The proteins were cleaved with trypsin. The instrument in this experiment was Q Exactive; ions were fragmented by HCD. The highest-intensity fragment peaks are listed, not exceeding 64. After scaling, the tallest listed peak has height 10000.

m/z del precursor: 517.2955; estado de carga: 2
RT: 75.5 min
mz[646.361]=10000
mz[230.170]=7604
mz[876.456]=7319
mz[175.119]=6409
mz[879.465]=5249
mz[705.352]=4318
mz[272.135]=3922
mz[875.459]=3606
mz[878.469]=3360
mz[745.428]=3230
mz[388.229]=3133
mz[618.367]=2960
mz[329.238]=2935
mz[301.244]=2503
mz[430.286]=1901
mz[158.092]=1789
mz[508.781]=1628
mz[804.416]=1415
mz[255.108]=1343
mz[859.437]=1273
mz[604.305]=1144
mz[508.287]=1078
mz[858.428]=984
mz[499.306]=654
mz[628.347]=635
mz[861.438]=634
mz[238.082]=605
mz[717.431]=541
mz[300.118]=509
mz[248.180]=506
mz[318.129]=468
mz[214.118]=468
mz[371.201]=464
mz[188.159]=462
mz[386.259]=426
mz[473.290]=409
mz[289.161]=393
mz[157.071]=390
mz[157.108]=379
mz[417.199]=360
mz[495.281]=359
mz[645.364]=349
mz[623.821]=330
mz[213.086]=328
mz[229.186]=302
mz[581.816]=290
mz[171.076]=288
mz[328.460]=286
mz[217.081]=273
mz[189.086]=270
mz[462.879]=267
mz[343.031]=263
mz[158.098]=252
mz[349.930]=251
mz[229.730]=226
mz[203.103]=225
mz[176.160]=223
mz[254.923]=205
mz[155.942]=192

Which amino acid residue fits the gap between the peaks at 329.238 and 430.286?
Here the gap is 101.048, a match for threonine (T) with its residue mass of 101.048.

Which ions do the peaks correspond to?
[(175.119, "y1"), (289.161, "y2"), (388.229, "y3"), (604.305, "y5"), (705.352, "y6"), (329.238, "b1"), (430.286, "b2"), (646.361, "b4"), (745.428, "b5"), (157.108, "y1-18"), (158.092, "y1-17"), (272.135, "y2-17"), (371.201, "y3-17"), (499.306, "b3-18"), (628.347, "b4-18"), (301.244, "a1"), (618.367, "a4"), (717.431, "a5"), (508.287, "prec-18^2"), (508.781, "prec-17^2"), (171.076, "internal-TS-18"), (189.086, "internal-TS"), (214.118, "internal-VN"), (217.081, "internal-SE"), (300.118, "internal-TSE-18"), (318.129, "internal-TSE"), (417.199, "internal-TSEV"), (230.170, "tag ion")]

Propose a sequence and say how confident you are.
(+229.16)-VTSEVNR
Assignment confidence: probable, 90%